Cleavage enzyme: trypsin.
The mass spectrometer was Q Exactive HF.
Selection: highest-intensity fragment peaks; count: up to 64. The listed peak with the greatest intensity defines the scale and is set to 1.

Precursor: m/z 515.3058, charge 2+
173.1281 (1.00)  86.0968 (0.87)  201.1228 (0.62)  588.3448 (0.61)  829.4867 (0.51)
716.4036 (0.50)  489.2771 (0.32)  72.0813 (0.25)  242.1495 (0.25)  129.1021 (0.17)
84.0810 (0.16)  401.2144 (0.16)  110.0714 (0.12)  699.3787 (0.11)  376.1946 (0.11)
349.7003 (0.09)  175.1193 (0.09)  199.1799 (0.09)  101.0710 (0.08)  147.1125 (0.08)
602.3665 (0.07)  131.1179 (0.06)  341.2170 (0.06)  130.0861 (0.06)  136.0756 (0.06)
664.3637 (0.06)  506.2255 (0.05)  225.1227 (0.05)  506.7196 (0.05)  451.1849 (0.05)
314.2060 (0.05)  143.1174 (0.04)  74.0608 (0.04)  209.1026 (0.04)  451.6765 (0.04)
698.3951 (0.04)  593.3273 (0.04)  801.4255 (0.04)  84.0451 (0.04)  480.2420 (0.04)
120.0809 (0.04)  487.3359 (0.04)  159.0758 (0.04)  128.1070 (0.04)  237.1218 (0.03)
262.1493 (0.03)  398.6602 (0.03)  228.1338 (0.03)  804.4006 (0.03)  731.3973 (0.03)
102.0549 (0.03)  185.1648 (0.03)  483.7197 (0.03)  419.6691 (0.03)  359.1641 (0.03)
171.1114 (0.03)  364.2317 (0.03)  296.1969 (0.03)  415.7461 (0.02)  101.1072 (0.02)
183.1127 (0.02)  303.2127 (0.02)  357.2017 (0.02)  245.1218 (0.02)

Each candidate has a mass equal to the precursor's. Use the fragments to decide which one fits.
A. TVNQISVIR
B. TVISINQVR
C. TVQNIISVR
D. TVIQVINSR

Best fit: D
Matched b and y ion counts: 3 for A, 5 for B, 3 for C and 9 for D.

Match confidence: almost certain
Assignments:
  72.0813 immonium V
  74.0608 a1
  84.0451 immonium Q-17
  86.0968 immonium L/I
  101.0710 immonium Q
  173.1281 a2
  175.1193 y1
  183.1127 b2-18
  201.1228 b2
  228.1338 int(QV)
  242.1495 int(IQ)
  245.1218 y2-17
  262.1493 y2
  296.1969 b3-18
  314.2060 b3
  341.2170 int(VIQ)
  349.7003 y6-18^2
  359.1641 y3-17
  376.1946 y3
  489.2771 y4
  588.3448 y5
  698.3951 y6-18
  699.3787 y6-17
  716.4036 y6
  829.4867 y7
Probably mixed in: LLHAIFGEK (2+, m/z 514.30): y1 147.1125, b3 364.2317, y4 480.2420, y5 593.3273, y6 664.3637, y7 801.4255